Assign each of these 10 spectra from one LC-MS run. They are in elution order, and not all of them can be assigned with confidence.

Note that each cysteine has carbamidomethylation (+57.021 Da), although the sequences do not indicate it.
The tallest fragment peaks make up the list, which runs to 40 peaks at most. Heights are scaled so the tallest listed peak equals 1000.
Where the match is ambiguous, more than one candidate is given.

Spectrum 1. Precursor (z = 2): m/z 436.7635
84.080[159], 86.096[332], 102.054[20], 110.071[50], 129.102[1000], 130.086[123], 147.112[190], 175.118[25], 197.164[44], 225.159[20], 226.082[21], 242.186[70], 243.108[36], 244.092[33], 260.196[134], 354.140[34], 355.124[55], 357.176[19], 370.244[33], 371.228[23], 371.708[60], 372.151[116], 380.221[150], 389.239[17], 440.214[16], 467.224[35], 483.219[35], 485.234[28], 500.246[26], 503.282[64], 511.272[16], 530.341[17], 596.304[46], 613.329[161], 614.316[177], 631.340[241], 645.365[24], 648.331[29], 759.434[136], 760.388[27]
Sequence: (ac)-KKANELK (confidence 0.80); else K(ac)KANELK (confidence 0.05)
The peaks do not settle the modification site.
Matched peaks, assuming the first: 147.112 = y1; 260.196 = y2; 389.239 = y3; 503.282 = y4; 370.244 = b3; 613.329 = b5; 129.102 = y1-H2O; 130.086 = y1-NH3; 242.186 = y2-H2O; 371.228 = y3-H2O; 596.304 = b5-NH3; 357.176 = int. NEL; 84.080 = imm. K-NH3; 86.096 = imm. L/I; 102.054 = imm. E

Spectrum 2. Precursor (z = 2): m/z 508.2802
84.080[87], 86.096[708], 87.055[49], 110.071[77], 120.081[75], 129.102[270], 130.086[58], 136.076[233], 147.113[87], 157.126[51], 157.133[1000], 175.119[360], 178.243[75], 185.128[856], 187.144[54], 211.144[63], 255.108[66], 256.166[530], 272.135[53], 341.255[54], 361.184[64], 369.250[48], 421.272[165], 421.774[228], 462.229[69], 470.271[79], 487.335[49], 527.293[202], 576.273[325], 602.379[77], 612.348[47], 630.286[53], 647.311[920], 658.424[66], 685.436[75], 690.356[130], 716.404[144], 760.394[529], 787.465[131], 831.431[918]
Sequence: ALALANTGER (confidence 0.99)
Modifications: none
Share of listed intensity explained: 71%
Residues the ladder does not order: A1-L2, G8-E9
Matched peaks: 175.119 = y1; 361.184 = y3; 462.229 = y4; 576.273 = y5; 647.311 = y6; 760.394 = y7; 831.431 = y8; 185.128 = b2; 256.166 = b3; 369.250 = b4; 630.286 = y6-NH3; 157.133 = a2; 341.255 = a4; 86.096 = imm. L/I; 87.055 = imm. N

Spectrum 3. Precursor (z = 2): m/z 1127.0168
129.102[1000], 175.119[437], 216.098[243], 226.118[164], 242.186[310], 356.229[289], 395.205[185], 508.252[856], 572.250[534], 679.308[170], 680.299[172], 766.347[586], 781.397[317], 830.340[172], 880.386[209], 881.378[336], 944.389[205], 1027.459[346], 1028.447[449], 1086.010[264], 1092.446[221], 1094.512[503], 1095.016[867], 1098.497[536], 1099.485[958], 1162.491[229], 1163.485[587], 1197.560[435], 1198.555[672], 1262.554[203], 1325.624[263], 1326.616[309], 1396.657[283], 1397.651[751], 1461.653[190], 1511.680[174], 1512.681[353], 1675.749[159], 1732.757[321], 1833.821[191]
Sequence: LKNTGYDAQVAFNSGN(deam)SM(ox)YR (confidence 0.40); else LKNTGYDAQVAFN(deam)SGNSM(ox)YR (confidence 0.35)
The peaks do not settle the modification site.
Matched peaks, assuming the first: 175.119 = y1; 572.250 = y4; 1092.446 = y9; 1163.485 = y10; 1262.554 = y11; 1461.653 = y13; 242.186 = b2; 356.229 = b3; 508.252 = y4-CH4SO; 680.299 = y6-CH4SO; 881.378 = y8-CH4SO; 1028.447 = y9-CH4SO; 1099.485 = y10-CH4SO; 1198.555 = y11-CH4SO; 1326.616 = y12-CH4SO; 1397.651 = y13-CH4SO; 1512.681 = y14-CH4SO; 1675.749 = y15-CH4SO; 1732.757 = y16-CH4SO; 1095.016 = precursor-CH4SO++

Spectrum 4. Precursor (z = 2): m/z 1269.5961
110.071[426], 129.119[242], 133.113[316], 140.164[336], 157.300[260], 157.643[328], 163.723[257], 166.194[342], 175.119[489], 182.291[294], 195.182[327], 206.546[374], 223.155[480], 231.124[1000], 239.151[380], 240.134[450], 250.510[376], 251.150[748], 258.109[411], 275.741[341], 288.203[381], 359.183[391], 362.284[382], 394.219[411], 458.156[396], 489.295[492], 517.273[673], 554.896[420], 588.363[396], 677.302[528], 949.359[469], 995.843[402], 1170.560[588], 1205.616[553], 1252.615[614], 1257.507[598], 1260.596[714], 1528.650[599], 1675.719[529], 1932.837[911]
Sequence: QKHLVEQFTAVTCTW(diox)CPTGSR (confidence 0.40)
Matched peaks: 175.119 = y1; 517.273 = y5; 677.302 = y6; 1257.507 = y10; 1528.650 = y13; 1675.719 = y14; 1932.837 = y16; 394.219 = b3; 239.151 = b2-H2O; 240.134 = b2-NH3; 489.295 = b4-H2O; 588.363 = b5-H2O; 1260.596 = precursor-H2O++; 223.155 = int. HL-CO; 251.150 = int. HL; 258.109 = int. EQ; 110.071 = imm. H

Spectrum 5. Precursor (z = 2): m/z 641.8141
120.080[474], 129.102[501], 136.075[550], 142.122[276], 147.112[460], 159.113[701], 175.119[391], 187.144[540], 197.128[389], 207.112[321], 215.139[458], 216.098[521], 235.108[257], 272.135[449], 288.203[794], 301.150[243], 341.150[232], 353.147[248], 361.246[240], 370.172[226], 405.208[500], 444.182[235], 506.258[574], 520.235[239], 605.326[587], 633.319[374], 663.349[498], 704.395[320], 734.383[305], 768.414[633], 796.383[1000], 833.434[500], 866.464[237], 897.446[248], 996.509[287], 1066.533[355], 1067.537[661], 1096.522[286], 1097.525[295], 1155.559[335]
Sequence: SVNSVYLDE(me)SR (confidence 0.85)
Modifications: methylation on E9
Share of listed intensity explained: 29%
Residues the ladder does not order: S1-V2, S4-V5, E9-S10
Matched peaks: 175.119 = y1; 405.208 = y3; 520.235 = y4; 633.319 = y5; 796.383 = y6; 1096.522 = y9; 301.150 = b3; 370.172 = b4-H2O; 159.113 = a2; 136.075 = imm. Y; 1097.525 = y9 isotope

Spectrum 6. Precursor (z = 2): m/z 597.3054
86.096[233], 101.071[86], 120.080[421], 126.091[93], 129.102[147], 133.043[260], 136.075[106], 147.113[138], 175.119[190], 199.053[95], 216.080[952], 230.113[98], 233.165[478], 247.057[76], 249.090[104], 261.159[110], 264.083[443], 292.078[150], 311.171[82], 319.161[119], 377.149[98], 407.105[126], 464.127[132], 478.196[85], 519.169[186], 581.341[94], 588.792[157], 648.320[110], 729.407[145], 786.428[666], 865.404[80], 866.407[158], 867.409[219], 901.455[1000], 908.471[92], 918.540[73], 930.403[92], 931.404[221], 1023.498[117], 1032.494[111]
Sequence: K(ac)DFITIDGDK (confidence 0.45); else (ac)-KDFITIDGDK (confidence 0.25)
The peaks do not settle the modification site.
Matched peaks, assuming the first: 147.113 = y1; 319.161 = y3; 648.320 = y6; 908.471 = y8; 1023.498 = y9; 129.102 = y1-H2O; 588.792 = precursor-NH3++; 86.096 = imm. L/I; 120.080 = imm. F; 126.091 = imm. K(ac)-NH3

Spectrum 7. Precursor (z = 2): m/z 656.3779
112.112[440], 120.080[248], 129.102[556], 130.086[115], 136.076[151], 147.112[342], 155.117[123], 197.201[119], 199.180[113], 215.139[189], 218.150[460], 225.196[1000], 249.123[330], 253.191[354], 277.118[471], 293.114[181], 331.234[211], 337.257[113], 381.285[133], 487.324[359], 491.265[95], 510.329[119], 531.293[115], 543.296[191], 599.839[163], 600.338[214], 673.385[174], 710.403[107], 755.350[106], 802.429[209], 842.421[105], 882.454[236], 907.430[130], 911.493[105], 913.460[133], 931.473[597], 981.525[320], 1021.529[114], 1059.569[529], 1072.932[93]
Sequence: (+26)-ILKEEADGVLAK (confidence 0.55)
Matched peaks: 147.112 = y1; 218.150 = y2; 331.234 = y3; 487.324 = y5; 673.385 = y7; 802.429 = y8; 931.473 = y9; 1059.569 = y10; 253.191 = b2; 381.285 = b3; 510.329 = b4; 710.403 = b6; 882.454 = b8; 981.525 = b9; 491.265 = b9++; 129.102 = y1-H2O; 130.086 = y1-NH3; 913.460 = y9-H2O; 112.112 = a1; 225.196 = a2

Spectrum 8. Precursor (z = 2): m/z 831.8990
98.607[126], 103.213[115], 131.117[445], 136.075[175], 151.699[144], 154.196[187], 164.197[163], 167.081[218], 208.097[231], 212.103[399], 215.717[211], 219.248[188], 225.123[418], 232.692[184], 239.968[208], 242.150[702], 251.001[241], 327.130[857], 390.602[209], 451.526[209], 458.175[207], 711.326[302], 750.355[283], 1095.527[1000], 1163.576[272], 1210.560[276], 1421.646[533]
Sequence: LQPNDPFTW(ox)ASGWK (confidence 0.20); else LQPNDPFTWASGW(ox)K (confidence 0.20)
The peaks do not settle the modification site.
Matched peaks, assuming the first: 750.355 = y6; 1095.527 = y9; 1210.560 = y10; 1421.646 = y12; 711.326 = y12++; 242.150 = b2; 225.123 = b2-NH3; 212.103 = int. PN; 327.130 = int. PND

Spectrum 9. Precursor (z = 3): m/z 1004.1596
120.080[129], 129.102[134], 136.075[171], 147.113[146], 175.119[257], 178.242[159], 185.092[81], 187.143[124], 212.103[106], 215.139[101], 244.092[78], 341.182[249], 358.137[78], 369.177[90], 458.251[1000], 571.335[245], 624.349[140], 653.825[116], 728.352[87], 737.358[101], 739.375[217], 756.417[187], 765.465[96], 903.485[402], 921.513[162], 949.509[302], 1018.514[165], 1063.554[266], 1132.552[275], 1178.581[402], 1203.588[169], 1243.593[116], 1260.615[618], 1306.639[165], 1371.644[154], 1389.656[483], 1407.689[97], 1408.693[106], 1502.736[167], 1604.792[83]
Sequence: TD(-h2o)GLVRDPINDQTTLEGANDFGQLPWR (confidence 0.55); else T(-h2o)DGLVRDPINDQTTLEGANDFGQLPWR (confidence 0.25)
The peaks do not settle the modification site.
Matched peaks, assuming the first: 175.119 = y1; 458.251 = y3; 571.335 = y4; 756.417 = y6; 903.485 = y7; 1018.514 = y8; 1132.552 = y9; 1203.588 = y10; 1260.615 = y11; 1389.656 = y12; 1502.736 = y13; 369.177 = b4; 624.349 = b6; 739.375 = b7; 949.509 = b9; 1063.554 = b10; 1178.581 = b11; 1306.639 = b12; 653.825 = b12++; 1407.689 = b13; 1243.593 = y11-NH3; 1371.644 = y12-H2O; 1604.792 = b15-NH3; 341.182 = a4; 921.513 = a9; 187.143 = int. TL-CO; 215.139 = int. TL; 244.092 = int. DQ; 358.137 = int. NDQ; 120.080 = imm. F; 1408.693 = b13 isotope

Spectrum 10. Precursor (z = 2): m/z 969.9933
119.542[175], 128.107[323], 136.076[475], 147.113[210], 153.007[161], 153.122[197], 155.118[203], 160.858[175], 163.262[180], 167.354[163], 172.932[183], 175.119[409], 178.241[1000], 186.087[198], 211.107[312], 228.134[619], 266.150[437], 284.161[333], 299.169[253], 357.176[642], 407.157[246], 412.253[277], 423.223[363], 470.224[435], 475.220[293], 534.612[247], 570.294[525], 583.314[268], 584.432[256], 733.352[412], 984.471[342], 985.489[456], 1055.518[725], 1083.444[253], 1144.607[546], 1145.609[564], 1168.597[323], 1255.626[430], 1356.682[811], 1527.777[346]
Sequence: (ac)-IQEGITSLAGYAEIFER (confidence 0.90)
Modifications: acetylation on the N-terminus
Share of listed intensity explained: 36%
Residues the ladder does not order: I1-Q2, E3-G4, G10-E16
Matched peaks: 175.119 = y1; 984.471 = y8; 1055.518 = y9; 1168.597 = y10; 1255.626 = y11; 1356.682 = y12; 284.161 = b2; 470.224 = b4; 583.314 = b5; 266.150 = b2-H2O; 128.107 = a1; 136.076 = imm. Y

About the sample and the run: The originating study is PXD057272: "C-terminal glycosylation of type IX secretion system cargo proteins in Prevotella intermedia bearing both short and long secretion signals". Species of origin: Prevotella intermedia ATCC 25611 = DSM 20706. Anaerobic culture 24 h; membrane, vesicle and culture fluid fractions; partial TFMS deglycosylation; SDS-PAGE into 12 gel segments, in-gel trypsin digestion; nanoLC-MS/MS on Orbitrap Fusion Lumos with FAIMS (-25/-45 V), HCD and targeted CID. The sample: strain: ATCC 25611; medium: brain-heart infusion and tryptic soy broth with hemin, vitamin K and cysteine; time: 24 h growth. Proteolysis: trypsin. The peptides were measured on Orbitrap Fusion Lumos.